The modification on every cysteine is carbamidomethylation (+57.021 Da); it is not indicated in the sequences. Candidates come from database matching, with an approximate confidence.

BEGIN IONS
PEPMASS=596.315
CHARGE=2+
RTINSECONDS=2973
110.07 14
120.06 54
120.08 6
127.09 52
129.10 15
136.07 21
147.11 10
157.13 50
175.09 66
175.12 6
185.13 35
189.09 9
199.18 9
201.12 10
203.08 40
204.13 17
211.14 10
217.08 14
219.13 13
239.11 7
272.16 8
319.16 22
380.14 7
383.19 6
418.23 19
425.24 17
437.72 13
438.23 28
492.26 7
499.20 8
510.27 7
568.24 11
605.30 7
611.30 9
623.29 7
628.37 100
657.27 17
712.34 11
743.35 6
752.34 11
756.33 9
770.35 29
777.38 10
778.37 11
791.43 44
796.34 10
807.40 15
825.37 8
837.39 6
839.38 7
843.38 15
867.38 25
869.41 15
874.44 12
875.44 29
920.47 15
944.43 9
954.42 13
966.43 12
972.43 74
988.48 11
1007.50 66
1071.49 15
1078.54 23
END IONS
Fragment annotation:
147.11 → y1 +K
204.13 → y2 +G
319.16 → y3 +D
418.23 → y4 +V
628.37 → y6 +PI
791.43 → y7 +Y
920.47 → y8 +E
1007.50 → y9 +S
1078.54 → y10 +A
185.13 → b2 +LA
272.16 → b3 +S
129.10 → y1-H2O
383.19 → b4-H2O
157.13 → a2
380.14 → int. SEY
425.24 → int. PIVD
136.07 → immonium Y
Rank 1: LASEYPIVDGK (prob. 0.99)
Backbone bonds with an ion: 9 of 10 | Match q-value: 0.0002 | Protein's organism: Homo sapiens | Measured neutral mass: 1190.615 Da | Peptide ends: one end was not made by the enzyme

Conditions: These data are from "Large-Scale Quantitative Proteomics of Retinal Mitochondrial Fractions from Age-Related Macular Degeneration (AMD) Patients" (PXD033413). Sampled organism(s): Homo sapiens. Experimental condition: material: retinal pigment epithelium, organelle-enriched fraction; clinical group: early AMD (Minnesota Grading System stage 2). Digestion of the proteins employed trypsin. Instrument for these spectra: Orbitrap Fusion Lumos.